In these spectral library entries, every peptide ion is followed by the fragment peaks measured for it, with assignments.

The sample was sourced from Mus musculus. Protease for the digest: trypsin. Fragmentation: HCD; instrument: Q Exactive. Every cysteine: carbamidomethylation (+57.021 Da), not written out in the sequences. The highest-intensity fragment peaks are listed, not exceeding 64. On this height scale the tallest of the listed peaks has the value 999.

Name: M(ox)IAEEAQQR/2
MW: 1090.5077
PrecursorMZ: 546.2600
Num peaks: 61
78.970 60
84.081 85
84.520 67
85.734 53
86.097 124 L/I immonium
86.859 60
90.649 58
94.147 61
95.016 56
107.458 56
110.071 86
115.173 58
129.101 64
151.731 55
167.401 57
169.132 437
175.119 84 y1
175.573 73
206.060 65
206.071 655
206.085 373
206.094 286
206.103 225
206.111 165
206.120 95
233.131 999 a2
261.126 180 b2
262.150 226
302.880 200
325.809 65
332.162 120 b3
374.191 76
413.731 85
415.777 132
438.688 125
452.684 74
453.681 138
461.690 141
462.687 129
463.475 61
469.670 423
471.724 65
473.696 77
474.705 110
477.735 92
485.663 95
489.693 154
502.273 135 y4
502.703 330
504.677 70
505.633 119
513.660 165
517.660 73
523.644 560
541.654 125
631.312 169 y5
731.329 94
760.355 163 y6
831.391 564 y7
832.381 423
955.451 124
Assignment confidence: secure

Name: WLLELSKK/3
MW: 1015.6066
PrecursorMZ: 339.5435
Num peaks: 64
72.081 97
84.045 93 E-H2O immonium
84.081 173 K-NH3 immonium
86.097 999 L/I immonium
87.044 98
89.060 111
101.060 93
102.055 163 E immonium
103.039 26
103.075 64
113.060 26
114.091 42
117.055 148
117.091 43
119.049 84
127.075 58
129.102 376 y1-H2O
130.065 69
130.086 64 y1-NH3
131.070 62
132.081 323
133.086 85
144.081 47
147.101 32
147.113 116 y1
151.096 34
159.091 438 W immonium
170.060 657
175.119 47
175.153 28
189.112 98
195.123 74
198.128 70
199.180 208
200.143 26
203.983 317
215.139 73
216.134 185
225.159 31
227.154 26
227.174 53
238.165 26 y4++
243.134 73
255.149 99
272.176 83 a2
275.207 84 y2
283.144 111
293.194 270
293.681 73 y5-H2O++
300.170 62 b2
302.888 42
329.218 28 LSK internal
333.867 32 parent-NH3+++
334.202 38 parent-NH3+++ M+1
356.217 26 LLE internal
362.239 184 y3
368.233 77
396.227 40
458.301 55 y4-NH3
475.323 127 y4
497.275 30
586.355 71 y5-H2O
604.366 172 y5
717.450 83 y6
Assignment confidence: secure